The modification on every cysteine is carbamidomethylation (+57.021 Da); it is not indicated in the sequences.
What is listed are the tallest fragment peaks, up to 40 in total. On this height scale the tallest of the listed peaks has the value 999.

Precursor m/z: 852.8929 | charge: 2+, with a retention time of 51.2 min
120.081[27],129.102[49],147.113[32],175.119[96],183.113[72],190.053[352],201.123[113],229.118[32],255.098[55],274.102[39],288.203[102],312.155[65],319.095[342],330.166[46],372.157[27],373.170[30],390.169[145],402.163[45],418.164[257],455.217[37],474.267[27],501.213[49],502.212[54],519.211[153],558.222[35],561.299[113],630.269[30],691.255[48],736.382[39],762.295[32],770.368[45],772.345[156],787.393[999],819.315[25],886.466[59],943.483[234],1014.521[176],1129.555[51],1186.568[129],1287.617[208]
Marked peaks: y1 at 175.119, int VT-H2O at 183.113, b1 at 190.053, int VT at 201.123, int EV at 229.118, b2-CH4SO at 255.098, int TGD at 274.102, y2 at 288.203, int EVT-H2O at 312.155, b2 at 319.095, int EVT at 330.166, int VTGD at 373.170, a3 at 390.169, b3 at 418.164, y4 at 474.267, b4 at 519.211, b5-H2O at 558.222, y5 at 561.299, b6 at 691.255, b7 at 762.295, y7-NH3 at 770.368, y7 at 787.393, b8 at 819.315, y8 at 886.466, y9 at 943.483, y10 at 1014.521, y11 at 1129.555, y12 at 1186.568, y13 at 1287.617
Proposed peptides:
* [Acetyl]-M[Oxidation]EVTGDAGVPESGEIR | high
Modifications: acetylation on the N-terminus and oxidation on M1
Molecular formula: C69H113N19O29S
Theoretical neutral mass: 1703.7672 Da
Precursor error: +2.4 ppm
Bond coverage: 13 of 15
Protein match: DNA fragmentation factor subunit alpha (DFFA, O00273)
Measured neutral mass: 1703.771 Da
Stretches of unproven order: P10-E11, G13-E14

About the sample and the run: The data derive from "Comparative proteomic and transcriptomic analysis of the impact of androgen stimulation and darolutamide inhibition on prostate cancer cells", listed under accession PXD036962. The biological material was derived from Homo sapiens. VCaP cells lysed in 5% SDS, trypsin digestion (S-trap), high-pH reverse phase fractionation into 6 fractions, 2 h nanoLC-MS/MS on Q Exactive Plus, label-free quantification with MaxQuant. Sample details: strain: VCaP; material: prostate cancer cell line. Protease used: trypsin. Instrument: Q Exactive Plus; fragmentation: HCD.